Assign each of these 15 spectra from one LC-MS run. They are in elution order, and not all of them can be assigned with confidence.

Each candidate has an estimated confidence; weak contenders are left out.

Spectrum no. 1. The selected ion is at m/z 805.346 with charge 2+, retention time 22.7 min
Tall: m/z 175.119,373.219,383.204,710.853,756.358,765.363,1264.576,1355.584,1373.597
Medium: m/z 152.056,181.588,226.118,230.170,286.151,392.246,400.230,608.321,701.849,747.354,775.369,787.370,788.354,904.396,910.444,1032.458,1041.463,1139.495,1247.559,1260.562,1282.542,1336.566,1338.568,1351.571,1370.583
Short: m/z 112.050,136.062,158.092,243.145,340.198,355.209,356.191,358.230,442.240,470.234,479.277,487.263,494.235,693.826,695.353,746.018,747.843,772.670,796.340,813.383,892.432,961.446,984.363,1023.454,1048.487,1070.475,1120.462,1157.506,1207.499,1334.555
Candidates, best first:
#1 (tmtpro)-SSESTNC(cam)S(ph)PTR	99%
Protein match: Histone-lysine N-methyltransferase ASH1L (Ash1l, Q99MY8)
Organism: Mus musculus
Ion assignments:
p-H3PO4++: 756.358
y3: 373.219
y1: 175.119
b6: 910.444
b8-H3PO4: 1139.495
b3: 608.321
b1: 392.246
y8-H3PO4: 904.396
p-H2O++: 796.340
y4-H3PO4: 442.240
y3-NH3: 356.191
b4: 695.353
y3-H2O: 355.209
y1-NH3: 158.092
b6-H2O: 892.432
y8-H2O: 984.363
b7: 1070.475
y10-H3PO4: 1120.462
b2: 479.277

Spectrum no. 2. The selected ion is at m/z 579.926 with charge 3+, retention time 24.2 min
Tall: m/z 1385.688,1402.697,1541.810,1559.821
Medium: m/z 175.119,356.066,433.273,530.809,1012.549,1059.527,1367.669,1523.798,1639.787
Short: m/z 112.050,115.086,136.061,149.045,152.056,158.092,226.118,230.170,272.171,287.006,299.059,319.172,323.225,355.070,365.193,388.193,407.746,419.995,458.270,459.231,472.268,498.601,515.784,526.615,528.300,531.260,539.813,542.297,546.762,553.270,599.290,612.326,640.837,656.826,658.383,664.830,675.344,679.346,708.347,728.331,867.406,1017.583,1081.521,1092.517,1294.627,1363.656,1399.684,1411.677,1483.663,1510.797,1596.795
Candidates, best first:
#1 (tmtpro)-GAPQRES(ph)AAS(ph)GSR	85%
#2 (tmtpro)-GAPQRES(ph)AASGS(ph)R	5%
Positional isomers that this scan does not fully resolve.
Protein match: 182 kDa tankyrase-1-binding protein (Tnks1bp1, P58871)
Organism: Mus musculus
Ion assignments (first sequence):
b2: 433.273
b7-H3PO4: 1012.549
y1: 175.119
b5++: 407.746
y3: 319.172
b8-H3PO4++: 542.297
y5-H3PO4: 459.231
b7-H2O++: 546.762
b7-H2O: 1092.517
y1-NH3: 158.092
b6++: 472.268
y4-H3PO4: 388.193
b4: 658.383

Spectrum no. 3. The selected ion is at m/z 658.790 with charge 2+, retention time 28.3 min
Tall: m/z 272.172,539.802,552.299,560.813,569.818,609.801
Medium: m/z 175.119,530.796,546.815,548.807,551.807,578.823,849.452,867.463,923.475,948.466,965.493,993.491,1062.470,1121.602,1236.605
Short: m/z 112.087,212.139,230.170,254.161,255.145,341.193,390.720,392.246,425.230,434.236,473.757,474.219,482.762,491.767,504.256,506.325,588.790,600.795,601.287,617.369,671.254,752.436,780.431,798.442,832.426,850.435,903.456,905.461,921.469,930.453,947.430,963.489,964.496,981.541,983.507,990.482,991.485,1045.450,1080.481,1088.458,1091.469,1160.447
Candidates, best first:
#1 (tmtpro)-SRS(ph)YS(ph)PR	95%
Ion assignments:
p-H3PO4++: 609.801
y2: 272.172
y1: 175.119
b5-H3PO4: 947.430
b3-H3PO4: 617.369
y4-H3PO4: 504.256
y2-H2O: 254.161
b4-H3PO4: 780.431
imm(R-NH3): 112.087
b5-H3PO4++: 474.219
y2-NH3: 255.145
y3-H3PO4: 341.193
y5-H3PO4: 671.254
b4-H3PO4++: 390.720
b1: 392.246

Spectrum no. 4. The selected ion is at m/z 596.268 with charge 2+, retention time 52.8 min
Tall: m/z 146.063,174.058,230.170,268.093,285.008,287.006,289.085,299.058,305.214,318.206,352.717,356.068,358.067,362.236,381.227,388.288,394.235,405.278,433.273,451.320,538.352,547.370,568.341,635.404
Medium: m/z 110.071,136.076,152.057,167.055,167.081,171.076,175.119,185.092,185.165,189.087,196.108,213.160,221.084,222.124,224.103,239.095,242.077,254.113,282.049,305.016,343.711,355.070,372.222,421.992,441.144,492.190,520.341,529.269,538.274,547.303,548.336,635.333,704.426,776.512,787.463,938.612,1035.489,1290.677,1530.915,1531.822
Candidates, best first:
#1 (ac)-MDTS(ph)PSK(tmtpro)	99%
Protein match: Solute carrier family 35 member G2 (Slc35g2, D3YVE8)
Organism: Mus musculus
Ion assignments:
y2: 538.352
y4-H3PO4++: 352.717
y3: 635.404
y1: 451.320
b1: 174.058
intact tag: 305.214
b2: 289.085
a1: 146.063
y4-H3PO4: 704.426
y2-H2O: 520.341

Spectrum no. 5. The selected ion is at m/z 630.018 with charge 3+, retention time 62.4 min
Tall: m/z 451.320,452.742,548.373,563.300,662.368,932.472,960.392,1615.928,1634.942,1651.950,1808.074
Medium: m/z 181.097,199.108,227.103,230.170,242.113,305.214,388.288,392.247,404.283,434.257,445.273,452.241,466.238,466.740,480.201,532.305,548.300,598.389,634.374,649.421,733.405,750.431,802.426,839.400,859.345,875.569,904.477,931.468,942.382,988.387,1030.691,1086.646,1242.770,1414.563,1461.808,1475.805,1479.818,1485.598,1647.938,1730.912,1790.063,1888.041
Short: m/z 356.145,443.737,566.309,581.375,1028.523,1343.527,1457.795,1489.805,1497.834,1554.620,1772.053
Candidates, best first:
#1 (tmtpro)-SSS(ph)PDK(tmtpro)FK(tmtpro)	70%
#2 (tmtpro)-SS(ph)SPDK(tmtpro)FK(tmtpro)	20%
Positional isomers that this scan does not fully resolve.
Protein match: Coiled-coil domain-containing protein 6 (Ccdc6, D3YZP9)
Organism: Mus musculus
Ion assignments (first sequence):
y1: 451.320
y5: 1242.770
b3-H3PO4: 548.300
intact tag: 305.214
y3: 1030.691
b1: 392.247
p: 1888.041
y2: 598.389

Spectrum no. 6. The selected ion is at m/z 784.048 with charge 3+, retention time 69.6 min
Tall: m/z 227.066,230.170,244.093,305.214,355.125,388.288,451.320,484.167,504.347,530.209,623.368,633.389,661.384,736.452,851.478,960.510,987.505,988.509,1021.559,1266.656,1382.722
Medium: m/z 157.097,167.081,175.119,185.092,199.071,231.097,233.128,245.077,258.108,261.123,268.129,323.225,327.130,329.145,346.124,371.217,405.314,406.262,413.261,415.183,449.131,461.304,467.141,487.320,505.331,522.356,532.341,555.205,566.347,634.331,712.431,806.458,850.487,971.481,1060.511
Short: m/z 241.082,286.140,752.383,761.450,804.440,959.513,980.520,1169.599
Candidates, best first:
#1 (ac)-S(ph)DQEAK(tmtpro)PSTEDLGDK(tmtpro)	99%
Ion assignments:
y3: 623.368
intact tag: 305.214
y1: 451.320
b3-H3PO4: 355.125
y4: 736.452
b4-H3PO4: 484.167
b2-H3PO4: 227.066
internal PSTED: 530.209
internal EAK(tmtpro): 633.389
y5: 851.478
b6-H3PO4: 987.505
y2: 566.347
b5-H3PO4: 555.205
internal PSTE: 415.183
internal PST-H2O: 268.129
internal TED: 346.124
internal QEA: 329.145
internal PST: 286.140
y6: 980.520
internal QEAK(tmtpro): 761.450

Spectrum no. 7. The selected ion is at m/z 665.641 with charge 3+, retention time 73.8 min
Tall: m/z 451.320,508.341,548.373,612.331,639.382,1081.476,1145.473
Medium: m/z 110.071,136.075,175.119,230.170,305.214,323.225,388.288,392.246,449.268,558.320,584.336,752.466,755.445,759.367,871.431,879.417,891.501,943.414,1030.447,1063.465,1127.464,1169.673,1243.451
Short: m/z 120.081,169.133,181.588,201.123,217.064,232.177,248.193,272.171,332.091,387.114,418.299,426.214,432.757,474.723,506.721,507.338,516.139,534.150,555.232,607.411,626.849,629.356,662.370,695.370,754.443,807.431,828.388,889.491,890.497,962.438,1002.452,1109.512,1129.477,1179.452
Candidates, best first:
#1 (tmtpro)-SGYM(ox)S(ph)DSDLMGK(tmtpro)	80%
#2 (tmtpro)-SGYM(ox)SDS(ph)DLMGK(tmtpro)	20%
Positional isomers that this scan does not fully resolve.
Protein match: Neuron navigator 1 (Nav1, Q8CH77)
Organism: Mus musculus
Ion assignments (first sequence):
y2: 508.341
b3: 612.331
y3: 639.382
b8-H3PO4: 1145.473
y1: 451.320
b6-H3PO4: 943.414
b2: 449.268
b4: 759.367
intact tag: 305.214
b1: 392.246
a3: 584.336
imm(Y): 136.075
b8: 1243.451
b7-H3PO4: 1030.447
y4: 752.466
b5-H3PO4: 828.388
b4-CH4SO: 695.370
b8-CH4SO: 1179.452

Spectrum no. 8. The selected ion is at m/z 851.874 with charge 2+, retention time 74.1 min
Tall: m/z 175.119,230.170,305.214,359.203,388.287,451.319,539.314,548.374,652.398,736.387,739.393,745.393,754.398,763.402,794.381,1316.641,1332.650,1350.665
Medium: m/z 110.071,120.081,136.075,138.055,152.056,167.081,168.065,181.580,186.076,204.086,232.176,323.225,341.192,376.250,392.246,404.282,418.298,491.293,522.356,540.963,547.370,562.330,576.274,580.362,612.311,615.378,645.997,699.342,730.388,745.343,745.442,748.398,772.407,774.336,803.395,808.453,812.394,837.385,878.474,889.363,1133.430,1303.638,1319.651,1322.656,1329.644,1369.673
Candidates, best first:
#1 (tmtpro)-SFISS(ph)SPSS(ph)PSR	40%
#2 (tmtpro)-SFIS(ph)SSPSS(ph)PSR	30%
#3 (tmtpro)-SFISS(ph)S(ph)PSSPSR	10%
#4 (tmtpro)-SFIS(ph)SS(ph)PSSPSR	5%
Positional isomers that this scan does not fully resolve.
Protein match: Sorbin and SH3 domain-containing protein 2 (Sorbs2, Q3UTJ2)
Organism: Mus musculus
Ion assignments (first sequence):
y3: 359.203
intact tag: 305.214
b3: 652.398
y1: 175.119
b2: 539.314
b1: 392.246
y6-H3PO4: 612.311
b5-H3PO4: 808.453
y3-H2O: 341.192
imm(F): 120.081
y7-H3PO4: 699.342

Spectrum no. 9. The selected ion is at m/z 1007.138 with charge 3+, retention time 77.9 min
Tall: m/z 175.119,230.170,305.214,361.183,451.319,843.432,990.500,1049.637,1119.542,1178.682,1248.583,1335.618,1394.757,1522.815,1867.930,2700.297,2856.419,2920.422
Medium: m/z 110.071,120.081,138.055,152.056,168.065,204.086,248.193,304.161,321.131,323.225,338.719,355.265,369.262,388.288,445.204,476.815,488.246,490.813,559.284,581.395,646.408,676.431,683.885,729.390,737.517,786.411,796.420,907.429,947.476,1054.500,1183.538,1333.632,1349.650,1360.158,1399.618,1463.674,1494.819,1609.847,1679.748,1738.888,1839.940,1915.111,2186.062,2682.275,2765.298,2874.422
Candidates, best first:
#1 (tmtpro)-K(tmtpro)GWS(ph)ESEQSEEFGGGIATM(ox)ER	60%
#2 (tmtpro)-K(tmtpro)GWSES(ph)EQSEEFGGGIATM(ox)ER	40%
Positional isomers that this scan does not fully resolve.
Protein match: LIM domain and actin-binding protein 1 (Lima1, Q9ERG0)
Organism: Mus musculus
Ion assignments (first sequence):
y10-CH4SO: 990.500
y9-CH4SO: 843.432
b11-H3PO4: 1867.930
y11-CH4SO: 1119.542
y13-CH4SO: 1335.618
y1: 175.119
b8-H3PO4: 1522.815
b7-H3PO4: 1394.757
b4-H3PO4: 1049.637
intact tag: 305.214
y12-CH4SO: 1248.583
b5-H3PO4: 1178.682
b10-H3PO4: 1738.888
b15-H3PO4: 2186.062
y16-CH4SO: 1679.748
y10: 1054.500
b9-H3PO4: 1609.847
y8-CH4SO: 786.411
y9: 907.429
y14-CH4SO: 1463.674
b1++: 369.262
y13: 1399.618
b3++: 490.813
y11: 1183.538
b1: 737.517
y5-CH4SO: 559.284
y4-CH4SO: 488.246
imm(F): 120.081
y7-CH4SO: 729.390
y2: 304.161

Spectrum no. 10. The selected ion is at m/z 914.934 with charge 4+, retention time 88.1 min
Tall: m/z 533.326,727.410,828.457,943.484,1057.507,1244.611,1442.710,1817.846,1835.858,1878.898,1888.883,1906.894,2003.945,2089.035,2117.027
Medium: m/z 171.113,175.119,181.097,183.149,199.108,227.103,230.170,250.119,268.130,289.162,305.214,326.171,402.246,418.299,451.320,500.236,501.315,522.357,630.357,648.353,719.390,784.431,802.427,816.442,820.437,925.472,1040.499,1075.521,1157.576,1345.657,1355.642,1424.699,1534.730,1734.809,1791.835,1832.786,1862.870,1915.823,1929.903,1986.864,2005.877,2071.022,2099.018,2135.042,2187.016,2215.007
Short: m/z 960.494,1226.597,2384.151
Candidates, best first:
#1 (tmtpro)-LDGETAS(ph)DSESRAETAPLPTSVDDTPEVLNR	60%
#2 (tmtpro)-LDGETASDS(ph)ESRAETAPLPTSVDDTPEVLNR	20%
#3 (tmtpro)-LDGETASDSES(ph)RAETAPLPTSVDDTPEVLNR	15%
Positional isomers that this scan does not fully resolve.
Protein match: Phosphatidate cytidylyltransferase 2 (Cds2, Q99L43)
Organism: Mus musculus
Ion assignments (first sequence):
b18-H3PO4: 2117.027
y6: 727.410
b16-H3PO4: 1906.894
y7: 828.457
y13: 1442.710
y8: 943.484
y11: 1244.611
b15-H3PO4: 1835.858
b2: 533.326
b17-H3PO4: 2003.945
y10: 1157.576
b18: 2215.007
y4: 501.315
b4: 719.390
b14-H3PO4: 1734.809
b15-H2O: 1915.823
b16-H2O: 1986.864
y12: 1345.657
y13-H2O: 1424.699
y9-H2O: 1040.499
a18: 2187.016
internal PT: 199.108
y3: 402.246
b1: 418.299
b8-H3PO4: 1075.521
internal PT-CO: 171.113
y1: 175.119
internal PTSVD: 500.236
b5: 820.437
internal PE: 227.103
internal PT-H2O: 181.097
y2: 289.162
y5: 630.357
internal PEV: 326.171
b5-H2O: 802.427
intact tag: 305.214
b14: 1832.786
y8-H2O: 925.472
b12-H3PO4: 1534.730
b7-H3PO4: 960.494
y11-H2O: 1226.597

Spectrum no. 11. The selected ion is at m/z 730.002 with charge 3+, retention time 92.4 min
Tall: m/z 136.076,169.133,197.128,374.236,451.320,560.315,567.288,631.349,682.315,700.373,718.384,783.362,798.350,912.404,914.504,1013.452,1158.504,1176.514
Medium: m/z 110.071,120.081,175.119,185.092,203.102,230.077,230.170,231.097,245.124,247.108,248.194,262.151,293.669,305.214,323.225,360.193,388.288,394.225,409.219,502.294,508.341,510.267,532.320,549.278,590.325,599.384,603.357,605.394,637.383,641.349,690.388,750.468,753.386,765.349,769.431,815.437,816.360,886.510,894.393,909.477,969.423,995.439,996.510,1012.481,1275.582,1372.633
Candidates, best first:
#1 (tmtpro)-S(ph)WASPVYTETDGTFSR	99%
Protein match: LIM domain only 7 (Lmo7, A0AAQ4VMV9)
Organism: Mus musculus
Ion assignments:
y5: 567.288
b4-H2O: 798.350
y10: 1176.514
y9: 1013.452
y7: 783.362
b4-H3PO4: 718.384
internal PV-CO: 169.133
imm(Y): 136.076
y8: 912.404
b3-H3PO4: 631.349
b2-H3PO4: 560.315
b6-H3PO4: 914.504
y6: 682.315
y10-H2O: 1158.504
internal PV: 197.128
y1: 175.119
imm(F): 120.081
intact tag: 305.214
y11: 1275.582
b4: 816.360
y8-H2O: 894.393
y12: 1372.633
internal SP: 185.092
y9-H2O: 995.439
b5-H3PO4: 815.437
b6: 1012.481
y3: 409.219
y4: 510.267
y2: 262.151
y2-NH3: 245.124
internal TE: 231.097
internal TE-CO: 203.102
internal PVY: 360.193
y5-H2O: 549.278
y7-H2O: 765.349

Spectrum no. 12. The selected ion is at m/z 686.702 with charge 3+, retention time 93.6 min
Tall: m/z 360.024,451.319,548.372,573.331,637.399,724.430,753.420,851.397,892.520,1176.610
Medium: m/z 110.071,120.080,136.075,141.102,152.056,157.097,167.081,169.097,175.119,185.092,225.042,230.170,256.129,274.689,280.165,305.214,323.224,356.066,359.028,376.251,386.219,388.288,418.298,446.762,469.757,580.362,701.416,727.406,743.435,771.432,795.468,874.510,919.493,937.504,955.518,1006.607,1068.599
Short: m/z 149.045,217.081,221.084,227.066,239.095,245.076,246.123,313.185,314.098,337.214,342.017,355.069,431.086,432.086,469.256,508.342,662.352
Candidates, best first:
#1 (tmtpro)-AQS(ph)PTPSLPASWK(tmtpro)	98%
Protein match: Synaptopodin-2 (Synpo2, Q91YE8)
Organism: Mus musculus
Ion assignments:
y1: 451.319
y5: 892.520
y3: 724.430
b3-H3PO4: 573.331
b5-H2O: 851.397
y2: 637.399
b5-H3PO4: 771.432
internal PS-H2O: 167.081
intact tag: 305.214
y4: 795.468
b1: 376.251
internal PA: 169.097
internal PA-CO: 141.102
y5++: 446.762
internal PAS: 256.129
b7-H3PO4: 955.518
internal PS: 185.092
y5-H2O: 874.510
b8-H3PO4: 1068.599
internal PS-CO: 157.097

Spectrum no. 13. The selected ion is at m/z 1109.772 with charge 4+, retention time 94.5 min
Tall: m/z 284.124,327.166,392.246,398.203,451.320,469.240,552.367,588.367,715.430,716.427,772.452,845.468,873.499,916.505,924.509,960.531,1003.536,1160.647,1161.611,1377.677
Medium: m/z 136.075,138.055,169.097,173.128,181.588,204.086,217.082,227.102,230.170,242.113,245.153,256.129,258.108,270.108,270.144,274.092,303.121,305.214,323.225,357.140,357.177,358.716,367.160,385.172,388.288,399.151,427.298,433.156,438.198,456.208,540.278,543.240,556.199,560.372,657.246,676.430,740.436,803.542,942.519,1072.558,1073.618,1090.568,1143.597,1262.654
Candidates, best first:
#1 (tmtpro)-SPVQEASSATDTDTNSQEDPADTASVS(ph)SLSLSTGYTK(tmtpro)	20%
#2 (tmtpro)-SPVQEASSATDTDTNS(ph)QEDPADTASVSSLSLSTGYTK(tmtpro)	20%
#3 (tmtpro)-SPVQEASSATDTDTNSQEDPADTAS(ph)VSSLSLSTGYTK(tmtpro)	20%
#4 (tmtpro)-SPVQEASSATDTDTNSQEDPADTASVSS(ph)LSLSTGYTK(tmtpro)	15%
Positional isomers that this scan does not fully resolve.
Ion assignments (first sequence):
b5: 845.468
b3: 588.367
y2: 552.367
y1: 451.320
y4: 772.452
b6: 916.505
b1: 392.246
b4: 716.427
y6: 960.531
internal DPA: 284.124
b7: 1003.536
y5: 873.499
y3: 715.430
b11: 1377.677
b9: 1161.611
y8: 1160.647
a3: 560.372
intact tag: 305.214
b9-H2O: 1143.597
internal TD: 217.082
b10: 1262.654
internal QE: 258.108
b8: 1090.568
internal PADT: 385.172
b8-H2O: 1072.558
internal PADTA: 456.208
internal PA: 169.097
internal VQE: 357.177
y7: 1073.618
y6-H2O: 942.519
internal PADTAS: 543.240
imm(Y): 136.075
internal DPAD: 399.151
internal TDTD: 433.156

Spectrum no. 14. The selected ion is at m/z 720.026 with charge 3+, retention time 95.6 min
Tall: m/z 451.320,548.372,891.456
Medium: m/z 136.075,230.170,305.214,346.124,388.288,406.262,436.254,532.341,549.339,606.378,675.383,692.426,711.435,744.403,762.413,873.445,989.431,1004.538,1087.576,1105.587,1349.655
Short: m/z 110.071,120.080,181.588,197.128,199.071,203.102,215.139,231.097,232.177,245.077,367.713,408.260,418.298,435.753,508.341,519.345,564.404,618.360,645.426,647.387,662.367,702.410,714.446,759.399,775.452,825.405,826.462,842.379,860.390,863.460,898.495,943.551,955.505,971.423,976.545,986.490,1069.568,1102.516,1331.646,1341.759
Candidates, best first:
#1 (tmtpro)-MLS(ph)GSELTEDYPK(tmtpro)	99%
Protein match: Ubiquitin carboxyl-terminal hydrolase 37 (Usp37, Q8C0R0)
Organism: Mus musculus
Ion assignments:
y2: 548.372
b6-H3PO4: 891.456
y1: 451.320
b4-H3PO4: 675.383
b5-H3PO4: 762.413
imm(Y): 136.075
b7-H3PO4: 1004.538
b1: 436.254
b6: 989.431
intact tag: 305.214
internal TED: 346.124
b10-H3PO4: 1349.655
y3: 711.435
b2: 549.339
b8-H3PO4: 1105.587
internal TE: 231.097
b6-H2O: 971.423
y4: 826.462
b5-H2O: 842.379
b3-H3PO4: 618.360
internal LT: 215.139
b7: 1102.516
y5: 955.505
internal LT-H2O: 197.128
b5: 860.390
internal TE-CO: 203.102
internal ED: 245.077
a1: 408.260

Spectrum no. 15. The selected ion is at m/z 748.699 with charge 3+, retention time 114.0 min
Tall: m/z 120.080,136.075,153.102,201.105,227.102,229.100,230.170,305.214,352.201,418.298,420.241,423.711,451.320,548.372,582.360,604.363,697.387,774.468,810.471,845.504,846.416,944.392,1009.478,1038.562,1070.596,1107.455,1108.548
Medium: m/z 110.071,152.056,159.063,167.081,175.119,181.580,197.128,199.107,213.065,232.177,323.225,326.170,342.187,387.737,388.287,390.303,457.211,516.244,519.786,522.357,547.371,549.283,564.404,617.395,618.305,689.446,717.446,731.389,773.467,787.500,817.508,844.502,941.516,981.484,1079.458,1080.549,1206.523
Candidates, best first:
#1 (tmtpro)-DES(ph)IDYVPMLDMK(tmtpro)	99%
Protein match: Platelet-derived growth factor receptor beta (Pdgfrb, P05622)
Organism: Mus musculus
Ion assignments:
y1: 451.320
b5-H3PO4: 846.416
b5: 944.392
imm(Y): 136.075
y4: 810.471
y2: 582.360
y6: 1038.562
y3: 697.387
b6-H3PO4: 1009.478
intact tag: 305.214
internal PM-CO: 201.105
internal PM: 229.100
b7-H3PO4: 1108.548
b1: 420.241
b6: 1107.455
b4-H3PO4: 731.389
b3-H3PO4: 618.305
internal PMLD: 457.211
y5: 941.516
internal PML: 342.187
y6++: 519.786
b7: 1206.523
a6: 1079.458
b2: 549.283
internal VP: 197.128

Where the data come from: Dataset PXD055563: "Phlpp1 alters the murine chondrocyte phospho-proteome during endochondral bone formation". In terms of species, the sample is from Mus musculus. Conditions of this sample: material: chondrocytes; extract: phosphopeptide enriched (Fe-NTA); fraction: 05. Enzyme: trypsin. These spectra were measured on Orbitrap Fusion Lumos.